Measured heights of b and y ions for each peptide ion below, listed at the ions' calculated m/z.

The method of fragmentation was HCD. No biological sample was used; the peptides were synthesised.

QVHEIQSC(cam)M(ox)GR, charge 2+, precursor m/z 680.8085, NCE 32
peak_mz 175.119 | relInt 41 | annotation y1
peak_mz 228.134 | relInt 82 | annotation b2
peak_mz 232.140 | relInt 41 | annotation y2
peak_mz 365.193 | relInt 274 | annotation b3
peak_mz 379.176 | relInt 27 | annotation y3
peak_mz 494.236 | relInt 137 | annotation b4
peak_mz 539.206 | relInt 41 | annotation y4
peak_mz 567.245 | relInt 1000 | annotation y9²⁺
peak_mz 607.320 | relInt 82 | annotation b5
peak_mz 616.779 | relInt 68 | annotation y10²⁺
peak_mz 626.238 | relInt 301 | annotation y5
peak_mz 735.378 | relInt 27 | annotation b6
peak_mz 754.297 | relInt 411 | annotation y6
peak_mz 867.381 | relInt 589 | annotation y7
peak_mz 996.424 | relInt 548 | annotation y8
peak_mz 1133.483 | relInt 356 | annotation y9

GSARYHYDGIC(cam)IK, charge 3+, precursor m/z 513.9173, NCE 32
peak_mz 145.061 | relInt 70 | annotation b2
peak_mz 147.113 | relInt 400 | annotation y1
peak_mz 260.197 | relInt 160 | annotation y2
peak_mz 336.664 | relInt 700 | annotation b6²⁺
peak_mz 372.199 | relInt 120 | annotation b4
peak_mz 418.196 | relInt 280 | annotation b7²⁺
peak_mz 420.228 | relInt 340 | annotation y3
peak_mz 434.715 | relInt 30 | annotation y7²⁺
peak_mz 475.709 | relInt 550 | annotation b8²⁺
peak_mz 503.245 | relInt 70 | annotation y8²⁺
peak_mz 504.220 | relInt 910 | annotation b9²⁺
peak_mz 533.312 | relInt 60 | annotation y4
peak_mz 535.262 | relInt 120 | annotation b5
peak_mz 560.762 | relInt 510 | annotation b10²⁺
peak_mz 584.776 | relInt 30 | annotation y9²⁺
peak_mz 590.333 | relInt 590 | annotation y5
peak_mz 640.777 | relInt 350 | annotation b11²⁺
peak_mz 662.827 | relInt 30 | annotation y10²⁺
peak_mz 672.321 | relInt 1000 | annotation b6
peak_mz 698.346 | relInt 210 | annotation y11²⁺
peak_mz 705.360 | relInt 770 | annotation y6
peak_mz 741.862 | relInt 20 | annotation y12²⁺
peak_mz 835.385 | relInt 50 | annotation b7
peak_mz 868.423 | relInt 440 | annotation y7
peak_mz 950.411 | relInt 40 | annotation b8
peak_mz 1007.433 | relInt 100 | annotation b9
peak_mz 1120.517 | relInt 120 | annotation b10
peak_mz 1280.548 | relInt 20 | annotation b11

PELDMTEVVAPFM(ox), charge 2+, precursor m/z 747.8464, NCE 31
peak_mz 166.053 | relInt 260 | annotation y1
peak_mz 227.103 | relInt 60 | annotation b2
peak_mz 313.122 | relInt 210 | annotation y2
peak_mz 340.187 | relInt 60 | annotation b3
peak_mz 410.174 | relInt 1000 | annotation y3
peak_mz 455.214 | relInt 170 | annotation b4
peak_mz 481.212 | relInt 350 | annotation y4
peak_mz 580.280 | relInt 20 | annotation y5
peak_mz 586.254 | relInt 50 | annotation b5
peak_mz 687.302 | relInt 40 | annotation b6
peak_mz 816.344 | relInt 170 | annotation b7
peak_mz 915.413 | relInt 190 | annotation b8
peak_mz 1014.481 | relInt 70 | annotation b9
peak_mz 1085.518 | relInt 40 | annotation b10

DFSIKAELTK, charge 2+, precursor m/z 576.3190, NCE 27
peak_mz 147.113 | relInt 370 | annotation y1
peak_mz 248.160 | relInt 270 | annotation y2
peak_mz 263.103 | relInt 310 | annotation b2
peak_mz 345.213 | relInt 40 | annotation y6²⁺
peak_mz 350.135 | relInt 320 | annotation b3
peak_mz 361.245 | relInt 150 | annotation y3
peak_mz 401.755 | relInt 60 | annotation y7²⁺
peak_mz 445.271 | relInt 680 | annotation y8²⁺
peak_mz 463.219 | relInt 50 | annotation b4
peak_mz 490.287 | relInt 70 | annotation y4
peak_mz 503.266 | relInt 20 | annotation b9²⁺
peak_mz 518.805 | relInt 1000 | annotation y9²⁺
peak_mz 561.324 | relInt 380 | annotation y5
peak_mz 662.351 | relInt 70 | annotation b6
peak_mz 689.419 | relInt 580 | annotation y6
peak_mz 791.393 | relInt 180 | annotation b7
peak_mz 802.503 | relInt 230 | annotation y7
peak_mz 889.535 | relInt 480 | annotation y8
peak_mz 904.477 | relInt 170 | annotation b8
peak_mz 1005.525 | relInt 120 | annotation b9

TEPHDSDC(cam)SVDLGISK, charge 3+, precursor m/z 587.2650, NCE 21
peak_mz 147.113 | relInt 10 | annotation y1
peak_mz 231.098 | relInt 280 | annotation b2
peak_mz 234.145 | relInt 60 | annotation y2
peak_mz 347.229 | relInt 10 | annotation y3
peak_mz 366.219 | relInt 60 | annotation y7²⁺
peak_mz 391.651 | relInt 30 | annotation b7²⁺
peak_mz 404.250 | relInt 90 | annotation y4
peak_mz 409.735 | relInt 40 | annotation y8²⁺
peak_mz 471.667 | relInt 90 | annotation b8²⁺
peak_mz 489.750 | relInt 60 | annotation y9²⁺
peak_mz 515.183 | relInt 100 | annotation b9²⁺
peak_mz 517.334 | relInt 90 | annotation y5
peak_mz 564.717 | relInt 50 | annotation b10²⁺
peak_mz 590.779 | relInt 10 | annotation y11²⁺
peak_mz 622.230 | relInt 100 | annotation b11²⁺
peak_mz 632.361 | relInt 470 | annotation y6
peak_mz 678.772 | relInt 20 | annotation b12²⁺
peak_mz 707.283 | relInt 20 | annotation b13²⁺
peak_mz 716.822 | relInt 10 | annotation y13²⁺
peak_mz 731.430 | relInt 170 | annotation y7
peak_mz 763.825 | relInt 20 | annotation b14²⁺
peak_mz 765.349 | relInt 1000 | annotation y14²⁺
peak_mz 782.295 | relInt 50 | annotation b7
peak_mz 818.462 | relInt 150 | annotation y8
peak_mz 829.870 | relInt 20 | annotation y15²⁺
peak_mz 942.326 | relInt 40 | annotation b8
peak_mz 978.492 | relInt 20 | annotation y9
peak_mz 1029.358 | relInt 80 | annotation b9

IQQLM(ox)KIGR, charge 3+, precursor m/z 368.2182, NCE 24
peak_mz 175.119 | relInt 57 | annotation y1
peak_mz 232.140 | relInt 428 | annotation y2
peak_mz 237.163 | relInt 57 | annotation y4²⁺
peak_mz 242.150 | relInt 314 | annotation b2
peak_mz 310.681 | relInt 143 | annotation y5²⁺
peak_mz 345.224 | relInt 371 | annotation y3
peak_mz 367.223 | relInt 229 | annotation y6²⁺
peak_mz 370.208 | relInt 86 | annotation b3
peak_mz 431.252 | relInt 571 | annotation y7²⁺
peak_mz 473.319 | relInt 371 | annotation y4
peak_mz 483.293 | relInt 57 | annotation b4
peak_mz 495.282 | relInt 1000 | annotation y8²⁺
peak_mz 620.355 | relInt 200 | annotation y5
peak_mz 733.439 | relInt 200 | annotation y6

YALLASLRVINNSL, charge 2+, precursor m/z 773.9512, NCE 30
peak_mz 132.102 | relInt 30 | annotation y1
peak_mz 219.134 | relInt 130 | annotation y2
peak_mz 235.108 | relInt 1000 | annotation b2
peak_mz 333.177 | relInt 40 | annotation y3
peak_mz 348.192 | relInt 810 | annotation b3
peak_mz 447.220 | relInt 80 | annotation y4
peak_mz 461.276 | relInt 90 | annotation b4
peak_mz 532.313 | relInt 60 | annotation b5
peak_mz 560.304 | relInt 30 | annotation y5
peak_mz 659.372 | relInt 20 | annotation y6
peak_mz 708.404 | relInt 40 | annotation b13²⁺
peak_mz 815.473 | relInt 170 | annotation y7
peak_mz 888.530 | relInt 120 | annotation b8
peak_mz 928.557 | relInt 130 | annotation y8
peak_mz 987.599 | relInt 140 | annotation b9
peak_mz 1015.589 | relInt 510 | annotation y9
peak_mz 1086.627 | relInt 810 | annotation y10
peak_mz 1100.683 | relInt 380 | annotation b10
peak_mz 1199.711 | relInt 350 | annotation y11
peak_mz 1214.726 | relInt 140 | annotation b11
peak_mz 1312.795 | relInt 120 | annotation y12
peak_mz 1328.769 | relInt 80 | annotation b12
peak_mz 1383.832 | relInt 30 | annotation y13

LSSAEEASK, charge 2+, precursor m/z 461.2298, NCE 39
peak_mz 147.113 | relInt 820 | annotation y1
peak_mz 201.123 | relInt 430 | annotation b2
peak_mz 234.145 | relInt 790 | annotation y2
peak_mz 305.182 | relInt 1000 | annotation y3
peak_mz 434.225 | relInt 630 | annotation y4
peak_mz 563.267 | relInt 220 | annotation y5
peak_mz 634.304 | relInt 450 | annotation y6
peak_mz 721.336 | relInt 860 | annotation y7
peak_mz 808.368 | relInt 740 | annotation y8

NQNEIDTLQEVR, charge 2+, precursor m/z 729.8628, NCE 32
peak_mz 175.119 | relInt 230 | annotation y1
peak_mz 243.109 | relInt 470 | annotation b2
peak_mz 274.187 | relInt 170 | annotation y2
peak_mz 357.152 | relInt 90 | annotation b3
peak_mz 403.230 | relInt 130 | annotation y3
peak_mz 486.194 | relInt 160 | annotation b4
peak_mz 531.289 | relInt 280 | annotation y4
peak_mz 644.373 | relInt 180 | annotation y5
peak_mz 745.420 | relInt 450 | annotation y6
peak_mz 860.447 | relInt 1000 | annotation y7
peak_mz 973.531 | relInt 670 | annotation y8
peak_mz 1102.574 | relInt 320 | annotation y9
peak_mz 1216.617 | relInt 750 | annotation y10

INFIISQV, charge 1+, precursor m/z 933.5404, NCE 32
peak_mz 228.134 | relInt 450 | annotation b2
peak_mz 246.145 | relInt 40 | annotation y2
peak_mz 333.177 | relInt 50 | annotation y3
peak_mz 375.203 | relInt 1000 | annotation b3
peak_mz 446.261 | relInt 20 | annotation y4
peak_mz 488.287 | relInt 270 | annotation b4
peak_mz 601.371 | relInt 30 | annotation b5
peak_mz 816.461 | relInt 20 | annotation b7

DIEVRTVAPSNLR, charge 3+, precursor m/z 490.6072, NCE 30
peak_mz 175.119 | relInt 120 | annotation y1
peak_mz 229.118 | relInt 100 | annotation b2
peak_mz 288.203 | relInt 30 | annotation y2
peak_mz 293.669 | relInt 180 | annotation y5²⁺
peak_mz 329.188 | relInt 30 | annotation y6²⁺
peak_mz 357.693 | relInt 20 | annotation b6²⁺
peak_mz 358.161 | relInt 20 | annotation b3
peak_mz 402.246 | relInt 20 | annotation y3
peak_mz 457.229 | relInt 30 | annotation b4
peak_mz 489.278 | relInt 120 | annotation y4
peak_mz 491.272 | relInt 180 | annotation b9²⁺
peak_mz 507.296 | relInt 40 | annotation y9²⁺
peak_mz 556.830 | relInt 270 | annotation y10²⁺
peak_mz 586.331 | relInt 350 | annotation y5
peak_mz 613.330 | relInt 40 | annotation b5
peak_mz 621.352 | relInt 1000 | annotation y11²⁺
peak_mz 657.368 | relInt 130 | annotation y6
peak_mz 714.378 | relInt 50 | annotation b6
peak_mz 813.446 | relInt 60 | annotation b7
peak_mz 857.484 | relInt 30 | annotation y8
peak_mz 884.484 | relInt 60 | annotation b8

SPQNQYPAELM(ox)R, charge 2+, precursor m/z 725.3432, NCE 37
peak_mz 175.119 | relInt 306 | annotation y1
peak_mz 185.092 | relInt 361 | annotation b2
peak_mz 313.151 | relInt 222 | annotation b3
peak_mz 322.154 | relInt 83 | annotation y2
peak_mz 366.689 | relInt 83 | annotation y6²⁺
peak_mz 427.194 | relInt 389 | annotation b4
peak_mz 435.238 | relInt 139 | annotation y3
peak_mz 555.252 | relInt 222 | annotation b5
peak_mz 564.281 | relInt 83 | annotation y4
peak_mz 635.318 | relInt 83 | annotation y5
peak_mz 718.315 | relInt 56 | annotation b6
peak_mz 732.371 | relInt 1000 | annotation y6
peak_mz 895.434 | relInt 306 | annotation y7
peak_mz 1023.493 | relInt 83 | annotation y8
peak_mz 1137.536 | relInt 111 | annotation y9
peak_mz 1265.594 | relInt 56 | annotation y10

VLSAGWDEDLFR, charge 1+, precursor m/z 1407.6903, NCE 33
peak_mz 175.119 | relInt 490 | annotation y1
peak_mz 213.160 | relInt 60 | annotation b2
peak_mz 322.187 | relInt 110 | annotation y2
peak_mz 435.271 | relInt 1000 | annotation y3
peak_mz 550.298 | relInt 270 | annotation y4
peak_mz 679.341 | relInt 900 | annotation y5
peak_mz 794.368 | relInt 90 | annotation y6
peak_mz 1195.538 | relInt 70 | annotation y10

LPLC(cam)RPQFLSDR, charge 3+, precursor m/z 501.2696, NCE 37
peak_mz 175.119 | relInt 320 | annotation y1
peak_mz 211.144 | relInt 100 | annotation b2
peak_mz 377.178 | relInt 60 | annotation y3
peak_mz 431.725 | relInt 30 | annotation y7²⁺
peak_mz 490.262 | relInt 50 | annotation y4
peak_mz 509.775 | relInt 40 | annotation y8²⁺
peak_mz 589.790 | relInt 670 | annotation y9²⁺
peak_mz 637.330 | relInt 60 | annotation y5
peak_mz 646.332 | relInt 1000 | annotation y10²⁺
peak_mz 694.859 | relInt 510 | annotation y11²⁺
peak_mz 862.442 | relInt 180 | annotation y7